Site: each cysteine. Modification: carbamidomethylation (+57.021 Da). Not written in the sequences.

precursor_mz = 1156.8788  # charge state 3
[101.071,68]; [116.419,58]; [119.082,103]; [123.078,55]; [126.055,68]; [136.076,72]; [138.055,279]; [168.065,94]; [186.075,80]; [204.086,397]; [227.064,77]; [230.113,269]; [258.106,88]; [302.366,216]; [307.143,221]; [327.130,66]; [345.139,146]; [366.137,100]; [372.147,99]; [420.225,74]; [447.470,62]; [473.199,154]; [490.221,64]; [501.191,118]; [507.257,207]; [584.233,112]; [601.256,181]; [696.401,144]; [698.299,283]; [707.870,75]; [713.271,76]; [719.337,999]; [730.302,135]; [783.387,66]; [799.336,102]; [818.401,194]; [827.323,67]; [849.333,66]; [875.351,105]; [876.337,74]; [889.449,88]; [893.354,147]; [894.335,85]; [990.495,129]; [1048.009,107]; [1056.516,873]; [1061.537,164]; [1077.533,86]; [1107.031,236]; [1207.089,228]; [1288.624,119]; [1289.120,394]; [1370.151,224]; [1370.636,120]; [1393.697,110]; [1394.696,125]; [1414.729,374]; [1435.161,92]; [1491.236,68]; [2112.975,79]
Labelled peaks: y2 at 307.143 | y3 at 420.225 | y4 at 507.257 | y6 at 719.337 | y7 at 818.401 | y8 at 889.449 | y9 at 990.495 | y10 at 1061.537 | y13 at 1414.729 | y13++ at 707.870 | y20++ at 1056.516 | y21++ at 1107.031 | y23++ at 1207.089 | y24++ at 1288.624 | y25++ at 1370.151 | b2 at 230.113 | b3 at 345.139 | b4 at 473.199 | b5 at 601.256 | b6 at 730.302 | b7 at 893.354 | y20-NH3++ at 1048.009 | b3-H2O at 327.130 | b5-NH3 at 584.233 | b6-NH3 at 713.271 | b7-H2O at 875.351 | b7-NH3 at 876.337 | internal QE at 258.106 | internal QDQ at 372.147 | internal DQQE at 501.191 | Q immonium at 101.071 | Y immonium at 136.076 | y25++ M+1 at 1370.636
Candidate: TQDQQEYYVTTPGAEVEDPQKATAVPDSLCK
Est. probability: 0.99
Other possibilities: none in contention
Chemical formula: C148H230N38O56S
Mass error: +3.1 ppm
Intensity explained: 65%
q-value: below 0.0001
Measured neutral mass: 3467.615 Da
Order not shown by the fragments: T1-Q2, V9-T10, P12-D18, P19-K21, P26-D27, C30-K31

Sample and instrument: The study's record names Mus musculus and Rattus norvegicus. Recorded for this sample: material: brain membrane fraction; treatment: none (input membranes); method: Q Exactive HF-X, HCD top25. Enzyme: trypsin. Method used for fragmentation: HCD.